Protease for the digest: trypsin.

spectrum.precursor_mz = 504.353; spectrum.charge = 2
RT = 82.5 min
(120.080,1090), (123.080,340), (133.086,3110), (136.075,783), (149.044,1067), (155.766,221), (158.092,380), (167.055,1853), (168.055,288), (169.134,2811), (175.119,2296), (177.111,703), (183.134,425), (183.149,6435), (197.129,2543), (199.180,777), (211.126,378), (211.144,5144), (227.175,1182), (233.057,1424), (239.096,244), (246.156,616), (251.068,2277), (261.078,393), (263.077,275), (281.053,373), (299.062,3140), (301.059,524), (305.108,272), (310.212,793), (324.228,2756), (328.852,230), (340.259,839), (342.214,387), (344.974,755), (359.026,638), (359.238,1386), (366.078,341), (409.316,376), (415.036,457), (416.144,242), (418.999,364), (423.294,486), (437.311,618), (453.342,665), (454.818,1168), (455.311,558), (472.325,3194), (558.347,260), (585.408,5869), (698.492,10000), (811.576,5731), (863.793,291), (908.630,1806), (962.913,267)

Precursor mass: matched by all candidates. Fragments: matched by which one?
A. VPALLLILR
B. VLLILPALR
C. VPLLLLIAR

C, that is, VPLLLLIAR. Matched b and y ions stand at 5 for A, 4 for B and 12 for C.

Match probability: 0.99
Assignments:
y1-NH3	158.092
a2	169.134
y1	175.119
int. PL-CO	183.149
b2	197.129
int. LL-CO	199.180
int. PL	211.144
int. LL	227.175
y2	246.156
b3	310.212
int. PLL	324.228
int. LLL	340.259
y3-NH3	342.214
y3	359.238
b4	423.294
int. PLLL	437.311
int. LLLL	453.342
y8^2+	454.818
y4	472.325
y5	585.408
y6	698.492
y7	811.576
y8	908.630